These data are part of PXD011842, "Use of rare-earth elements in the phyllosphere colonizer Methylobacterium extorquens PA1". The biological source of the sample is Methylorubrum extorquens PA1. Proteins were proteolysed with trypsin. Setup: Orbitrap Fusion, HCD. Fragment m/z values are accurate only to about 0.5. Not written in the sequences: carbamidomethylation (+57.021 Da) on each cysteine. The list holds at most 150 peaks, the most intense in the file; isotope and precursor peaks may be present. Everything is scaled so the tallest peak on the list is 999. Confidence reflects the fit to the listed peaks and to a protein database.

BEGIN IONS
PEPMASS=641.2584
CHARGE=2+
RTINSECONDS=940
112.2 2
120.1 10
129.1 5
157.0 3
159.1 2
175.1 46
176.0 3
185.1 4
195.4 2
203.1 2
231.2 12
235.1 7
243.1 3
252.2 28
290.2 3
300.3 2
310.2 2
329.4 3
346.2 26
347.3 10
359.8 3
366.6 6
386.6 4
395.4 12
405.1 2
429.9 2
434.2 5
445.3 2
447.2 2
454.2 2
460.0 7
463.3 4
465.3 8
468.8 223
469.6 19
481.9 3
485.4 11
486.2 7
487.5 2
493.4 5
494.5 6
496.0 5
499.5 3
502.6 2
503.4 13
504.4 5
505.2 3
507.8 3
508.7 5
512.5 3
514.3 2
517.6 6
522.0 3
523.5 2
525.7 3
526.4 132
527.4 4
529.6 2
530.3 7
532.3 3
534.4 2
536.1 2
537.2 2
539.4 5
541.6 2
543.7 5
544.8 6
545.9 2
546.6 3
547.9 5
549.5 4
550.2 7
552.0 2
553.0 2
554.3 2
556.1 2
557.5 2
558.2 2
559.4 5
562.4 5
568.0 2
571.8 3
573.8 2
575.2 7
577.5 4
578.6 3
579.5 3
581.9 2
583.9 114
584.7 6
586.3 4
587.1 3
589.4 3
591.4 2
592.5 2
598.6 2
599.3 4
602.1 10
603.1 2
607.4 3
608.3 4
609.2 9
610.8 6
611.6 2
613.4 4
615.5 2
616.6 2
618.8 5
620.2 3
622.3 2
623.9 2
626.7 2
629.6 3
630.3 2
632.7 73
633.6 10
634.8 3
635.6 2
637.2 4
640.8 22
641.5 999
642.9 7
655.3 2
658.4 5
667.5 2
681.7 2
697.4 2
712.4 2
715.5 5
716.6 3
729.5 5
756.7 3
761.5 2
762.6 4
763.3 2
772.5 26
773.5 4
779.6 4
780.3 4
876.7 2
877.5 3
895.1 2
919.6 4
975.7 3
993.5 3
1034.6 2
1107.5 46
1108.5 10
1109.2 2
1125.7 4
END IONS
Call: DDDFGGGDRGDR [almost certain, 99%]
Formula: C49H72N18O23
Calculated monoisotopic mass: 1280.5018 Da
Mass error: +0.4 ppm
Share of listed intensity explained: 35%
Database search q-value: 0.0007
Protein: Small ribosomal subunit protein bS6 (rpsF, A9W8G4)
Residues: 125-136
Taxon: Methylorubrum extorquens
Fragment assignments:
mz,ion
175.1,y_1
347.3,y_3
503.4,y_4
395.4,y_8(2+)
468.8,y_9(2+)
526.4,y_10(2+)
583.9,y_11(2+)
231.2,b_2
346.2,b_3
550.2,b_5
1107.5,b_11
485.4,y_4-H2O
658.4,y_6-NH3
715.5,y_7-NH3
772.5,y_8-NH3
465.3,a_4
632.7,prec-H2O(2+)
120.1,immonium F
504.4,y_4 iso1
716.6,y_7-NH3 iso1
773.5,y_8-NH3 iso1
1108.5,b_11 iso1